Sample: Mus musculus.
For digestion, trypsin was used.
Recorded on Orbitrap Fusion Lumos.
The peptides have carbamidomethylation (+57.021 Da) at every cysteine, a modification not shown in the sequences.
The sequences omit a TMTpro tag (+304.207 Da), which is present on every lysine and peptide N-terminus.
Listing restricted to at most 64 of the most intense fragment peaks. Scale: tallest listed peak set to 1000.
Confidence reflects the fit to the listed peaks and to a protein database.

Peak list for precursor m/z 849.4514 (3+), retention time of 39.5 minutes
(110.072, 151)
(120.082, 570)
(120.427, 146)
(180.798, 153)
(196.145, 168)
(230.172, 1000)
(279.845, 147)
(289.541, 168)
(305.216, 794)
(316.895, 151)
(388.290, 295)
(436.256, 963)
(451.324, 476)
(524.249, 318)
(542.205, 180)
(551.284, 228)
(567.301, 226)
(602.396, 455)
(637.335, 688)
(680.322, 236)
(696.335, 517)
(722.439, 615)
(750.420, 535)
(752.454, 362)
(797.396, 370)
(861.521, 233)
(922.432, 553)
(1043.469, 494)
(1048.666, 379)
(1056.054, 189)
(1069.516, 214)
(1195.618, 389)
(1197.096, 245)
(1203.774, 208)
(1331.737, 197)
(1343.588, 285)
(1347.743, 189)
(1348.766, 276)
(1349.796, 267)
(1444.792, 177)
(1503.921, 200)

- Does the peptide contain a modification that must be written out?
  No reportable modification.

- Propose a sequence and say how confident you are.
  MMETMDQGDVIIRPSSK
Match probability: 99%
Also possible: none

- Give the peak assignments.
  tag ion at 305.216 | b1 at 436.256 | y1 at 451.324 | b2 at 567.301 | y8^2+ at 602.396 | b3 at 696.335 | y4 at 722.439 | y11^2+ at 752.454 | b4 at 797.396 | y5-NH3 at 861.521 | b6 at 1043.469 | y16^2+ at 1056.054 | y8 at 1203.774 | b9 at 1343.588 | y11 at 1503.921

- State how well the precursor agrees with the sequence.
  The calculated m/z equals 849.4473; accordingly, the error equals +4.9 ppm.